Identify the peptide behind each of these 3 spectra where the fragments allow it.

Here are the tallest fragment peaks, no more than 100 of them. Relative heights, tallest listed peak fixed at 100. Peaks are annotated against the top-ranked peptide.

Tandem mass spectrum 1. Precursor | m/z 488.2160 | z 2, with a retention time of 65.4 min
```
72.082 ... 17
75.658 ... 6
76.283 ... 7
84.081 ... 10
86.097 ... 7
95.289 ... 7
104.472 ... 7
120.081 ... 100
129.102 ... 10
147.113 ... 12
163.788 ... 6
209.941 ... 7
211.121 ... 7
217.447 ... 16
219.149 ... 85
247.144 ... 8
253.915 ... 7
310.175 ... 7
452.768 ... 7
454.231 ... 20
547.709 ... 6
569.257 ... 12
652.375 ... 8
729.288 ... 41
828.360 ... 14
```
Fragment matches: 72.08 immonium V; 84.08 immonium K-NH3; 120.08 immonium F; 129.10 y1-H2O; 147.11 y1; 219.15 a2; 247.14 b2; 310.18 y2; 454.23 y4; 569.26 y5; 729.29 y6; 828.36 y7
Shortlist:
#1 FVC[+57.0215]N[+0.9840]SGYK [99%]
Modifications: carbamidomethylation on C3 and deamidation on N4
Organism: Homo sapiens
Measured neutral mass: 974.417 Da
Stretches of unproven order: S5-G6

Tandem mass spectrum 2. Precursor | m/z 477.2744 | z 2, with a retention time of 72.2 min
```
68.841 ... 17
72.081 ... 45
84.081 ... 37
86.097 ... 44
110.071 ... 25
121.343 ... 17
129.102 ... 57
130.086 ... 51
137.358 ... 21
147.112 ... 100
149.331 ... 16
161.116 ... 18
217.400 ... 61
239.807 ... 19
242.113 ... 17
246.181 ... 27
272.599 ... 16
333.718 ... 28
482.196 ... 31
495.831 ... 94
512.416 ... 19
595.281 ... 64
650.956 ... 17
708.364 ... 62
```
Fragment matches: 72.08 immonium V; 84.08 immonium K-NH3; 86.10 immonium L/I; 110.07 immonium H; 129.10 y1-H2O; 130.09 y1-NH3; 147.11 y1; 246.18 y2; 333.72 y6++; 482.20 b5; 595.28 b6; 708.36 b7
Shortlist:
#1 [+27.9949]-TGTHGLLVK [55%]
#2 TGT[+27.9949]HGLLVK [15%]
#3 T[+27.9949]GTHGLLVK [15%]
Organism: Homo sapiens
Measured neutral mass: 952.534 Da

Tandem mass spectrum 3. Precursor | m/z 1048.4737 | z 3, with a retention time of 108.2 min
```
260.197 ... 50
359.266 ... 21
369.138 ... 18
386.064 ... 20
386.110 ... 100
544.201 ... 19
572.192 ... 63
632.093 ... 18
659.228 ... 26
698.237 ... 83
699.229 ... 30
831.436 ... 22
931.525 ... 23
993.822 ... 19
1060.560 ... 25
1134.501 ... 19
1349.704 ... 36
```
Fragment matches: 260.20 y2; 359.27 y3; 386.11 b3; 544.20 a4; 572.19 b4; 659.23 b5; 698.24 b6-H2O; 699.23 b6-NH3; 931.53 y8; 1060.56 y9; 1349.70 y12
Shortlist:
#1 C[+57.0215]N[-17.0265]QWSGLSEGSVTC[+57.0215]SSASTTEDC[+57.0215]IALVLK [30%]
#2 C[+57.0215]NQ[-17.0265]WSGLSEGSVTC[+57.0215]SSASTTEDC[+57.0215]IALVLK [10%]
Measured neutral mass: 3142.399 Da

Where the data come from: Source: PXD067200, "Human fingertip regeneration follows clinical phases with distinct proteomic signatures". Origin (species): Homo sapiens. The proteins had been digested by trypsin. What were the spectra measured on? Q Exactive HF.